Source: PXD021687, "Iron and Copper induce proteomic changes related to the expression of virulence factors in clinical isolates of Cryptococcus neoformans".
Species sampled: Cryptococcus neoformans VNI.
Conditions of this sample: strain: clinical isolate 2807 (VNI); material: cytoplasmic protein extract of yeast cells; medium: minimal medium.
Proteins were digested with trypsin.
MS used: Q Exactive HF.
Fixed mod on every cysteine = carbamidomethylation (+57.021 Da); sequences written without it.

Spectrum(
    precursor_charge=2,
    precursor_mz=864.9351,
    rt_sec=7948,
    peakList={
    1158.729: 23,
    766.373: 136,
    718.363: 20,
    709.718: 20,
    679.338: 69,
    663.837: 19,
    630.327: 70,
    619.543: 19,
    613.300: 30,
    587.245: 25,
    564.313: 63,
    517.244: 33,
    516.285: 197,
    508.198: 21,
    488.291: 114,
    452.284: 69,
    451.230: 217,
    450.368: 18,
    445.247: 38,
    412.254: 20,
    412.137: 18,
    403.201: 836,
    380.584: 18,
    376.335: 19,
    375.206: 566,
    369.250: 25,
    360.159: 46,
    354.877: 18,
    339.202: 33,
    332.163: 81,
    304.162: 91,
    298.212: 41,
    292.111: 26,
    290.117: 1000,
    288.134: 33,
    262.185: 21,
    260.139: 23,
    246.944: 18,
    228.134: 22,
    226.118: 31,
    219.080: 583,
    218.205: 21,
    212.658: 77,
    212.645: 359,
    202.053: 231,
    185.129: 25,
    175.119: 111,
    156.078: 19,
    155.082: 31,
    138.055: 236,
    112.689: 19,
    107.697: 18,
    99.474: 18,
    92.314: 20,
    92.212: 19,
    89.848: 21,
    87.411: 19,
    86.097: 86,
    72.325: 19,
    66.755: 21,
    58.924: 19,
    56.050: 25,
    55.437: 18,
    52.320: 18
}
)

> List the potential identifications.
- AM[Oxidation]AILNSFVSDIFER 99%

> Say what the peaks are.
* 175.119 = y1
* 304.162 = y2
* 451.230 = y3
* 564.313 = y4
* 679.338 = y5
* 766.373 = y6
* 663.837 = y11^2
* 219.080 = b2
* 290.117 = b3
* 403.201 = b4
* 516.285 = b5
* 630.327 = b6
* 155.082 = b2-CH4SO
* 226.118 = b3-CH4SO
* 339.202 = b4-CH4SO
* 452.284 = b5-CH4SO
* 613.300 = b6-NH3
* 375.206 = a4
* 488.291 = a5
* 185.129 = AI internal
* 228.134 = LN internal
* 298.212 = AIL internal
* 332.163 = M[Oxidation]AI internal
* 412.254 = AILN internal
* 445.247 = M[Oxidation]AIL internal
* 86.097 = imm L/I

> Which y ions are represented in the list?
y1, y2, y3, y4, y5, y6 and y11.

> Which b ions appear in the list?
b2, b3, b4, b5 and b6.

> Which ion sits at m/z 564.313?
Identity of m/z 564.313: y4 - the last 4 residues (IFER), charge 1+.

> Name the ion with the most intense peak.
Assignment for m/z 290.117: b3, i.e. the first 3 residues (AMA), charge 1+.